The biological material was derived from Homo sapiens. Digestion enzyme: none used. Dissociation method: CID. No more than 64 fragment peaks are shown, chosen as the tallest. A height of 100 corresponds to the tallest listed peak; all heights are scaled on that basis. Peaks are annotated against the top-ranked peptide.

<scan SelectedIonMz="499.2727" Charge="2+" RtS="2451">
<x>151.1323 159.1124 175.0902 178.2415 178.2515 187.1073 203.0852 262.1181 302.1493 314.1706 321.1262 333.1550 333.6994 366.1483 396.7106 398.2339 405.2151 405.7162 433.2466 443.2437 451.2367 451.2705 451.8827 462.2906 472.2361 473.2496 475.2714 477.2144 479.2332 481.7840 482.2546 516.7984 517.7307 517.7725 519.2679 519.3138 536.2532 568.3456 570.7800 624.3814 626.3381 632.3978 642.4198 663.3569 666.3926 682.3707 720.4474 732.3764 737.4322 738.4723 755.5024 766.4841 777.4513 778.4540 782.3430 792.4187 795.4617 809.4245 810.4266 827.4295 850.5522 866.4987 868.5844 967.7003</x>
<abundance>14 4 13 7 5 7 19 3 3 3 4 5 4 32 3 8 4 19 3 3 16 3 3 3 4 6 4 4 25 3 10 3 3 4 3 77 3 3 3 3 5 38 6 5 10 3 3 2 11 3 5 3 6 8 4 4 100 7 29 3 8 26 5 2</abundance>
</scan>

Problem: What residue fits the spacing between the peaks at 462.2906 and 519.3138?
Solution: A difference of 57.0232 is observed; it matches glycine (G), residue mass 57.0215.

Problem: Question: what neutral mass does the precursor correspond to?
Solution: That works out to 996.531 Da: (m/z − 1.00728) × 2.

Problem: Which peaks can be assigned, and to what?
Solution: 462.2906 = y4 | 519.3138 = y5 | 632.3978 = y6 | 795.4617 = y7 | 398.2339 = y7++ | 866.4987 = y8 | 203.0852 = b2 | 366.1483 = b3 | 479.2332 = b4 | 536.2532 = b5 | 777.4513 = y7-H2O | 732.3764 = b7-H2O | 175.0902 = a2 | 451.2367 = a4 | 405.2151 = AYLG internal

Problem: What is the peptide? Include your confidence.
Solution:
1. MAYLGTITK | secure, 99%

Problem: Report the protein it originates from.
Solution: COP9 signalosome complex subunit 6 (COPS6, Q7L5N1), residues 289 to 297.